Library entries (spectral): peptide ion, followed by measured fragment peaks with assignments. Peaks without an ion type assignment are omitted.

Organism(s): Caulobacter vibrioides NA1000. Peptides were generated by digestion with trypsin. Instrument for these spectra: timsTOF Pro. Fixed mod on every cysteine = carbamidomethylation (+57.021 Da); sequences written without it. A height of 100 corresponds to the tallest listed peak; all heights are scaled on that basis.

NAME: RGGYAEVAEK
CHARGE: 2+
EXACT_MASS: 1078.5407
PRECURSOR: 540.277
mz | Relative | label
258.142 | 1 | y2-H2O
347.191 | 2 | y3
367.187 | 1 | b7^2
446.259 | 1 | y4
505.254 | 1 | b5
634.291 | 11 | b6
705.367 | 2 | a7
733.364 | 6 | b7
776.404 | 4 | a8
804.398 | 6 | b8
933.445 | 2 | b9
1079.549 | 100 | parent
$$$$
Confidence: firm

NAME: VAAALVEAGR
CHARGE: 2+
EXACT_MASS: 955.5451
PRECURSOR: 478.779
mz | Relative | label
214.118 | 5 | AAA internal
242.152 | 11 | b3
303.178 | 9 | y3
313.186 | 12 | b4
432.220 | 40 | y4
531.285 | 75 | y5
644.371 | 74 | y6
715.409 | 73 | y7
786.441 | 100 | y8
857.484 | 46 | y9
$$$$
Confidence: firm